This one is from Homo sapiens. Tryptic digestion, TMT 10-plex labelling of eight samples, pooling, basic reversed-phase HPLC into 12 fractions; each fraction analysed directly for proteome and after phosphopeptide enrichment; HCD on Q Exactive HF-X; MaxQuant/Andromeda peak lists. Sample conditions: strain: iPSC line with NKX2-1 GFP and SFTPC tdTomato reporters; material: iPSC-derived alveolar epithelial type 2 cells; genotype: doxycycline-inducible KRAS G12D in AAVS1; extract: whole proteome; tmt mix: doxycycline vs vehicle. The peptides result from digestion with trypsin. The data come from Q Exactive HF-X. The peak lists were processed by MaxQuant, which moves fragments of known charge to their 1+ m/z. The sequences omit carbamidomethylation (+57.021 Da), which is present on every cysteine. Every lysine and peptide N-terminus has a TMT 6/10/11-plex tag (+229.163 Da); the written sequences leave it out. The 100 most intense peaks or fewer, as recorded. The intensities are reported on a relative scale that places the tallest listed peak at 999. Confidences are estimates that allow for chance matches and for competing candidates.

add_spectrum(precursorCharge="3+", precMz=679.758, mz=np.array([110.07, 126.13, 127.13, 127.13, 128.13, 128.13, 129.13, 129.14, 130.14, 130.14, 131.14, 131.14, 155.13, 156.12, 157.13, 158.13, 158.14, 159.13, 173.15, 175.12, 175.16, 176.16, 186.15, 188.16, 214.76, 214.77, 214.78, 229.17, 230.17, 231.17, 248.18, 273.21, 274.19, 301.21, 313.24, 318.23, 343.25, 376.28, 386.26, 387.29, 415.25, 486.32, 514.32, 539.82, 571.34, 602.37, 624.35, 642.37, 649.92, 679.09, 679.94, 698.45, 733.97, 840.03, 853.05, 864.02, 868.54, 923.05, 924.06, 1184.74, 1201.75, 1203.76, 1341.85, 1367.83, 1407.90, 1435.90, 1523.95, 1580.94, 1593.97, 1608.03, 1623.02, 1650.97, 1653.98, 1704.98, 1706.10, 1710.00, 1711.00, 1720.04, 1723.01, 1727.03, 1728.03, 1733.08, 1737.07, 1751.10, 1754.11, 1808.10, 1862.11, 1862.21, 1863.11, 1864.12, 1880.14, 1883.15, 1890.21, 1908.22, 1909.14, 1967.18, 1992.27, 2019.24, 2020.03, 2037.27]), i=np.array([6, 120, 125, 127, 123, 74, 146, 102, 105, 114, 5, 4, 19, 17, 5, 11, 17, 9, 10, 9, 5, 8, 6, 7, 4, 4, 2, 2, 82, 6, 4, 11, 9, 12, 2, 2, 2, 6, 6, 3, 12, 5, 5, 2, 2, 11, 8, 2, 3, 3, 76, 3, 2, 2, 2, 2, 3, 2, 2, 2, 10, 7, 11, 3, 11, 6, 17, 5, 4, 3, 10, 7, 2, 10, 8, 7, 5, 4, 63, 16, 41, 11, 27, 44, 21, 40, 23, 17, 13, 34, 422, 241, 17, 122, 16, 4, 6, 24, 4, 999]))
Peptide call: unidentified
Measured neutral mass: 2036.252 Da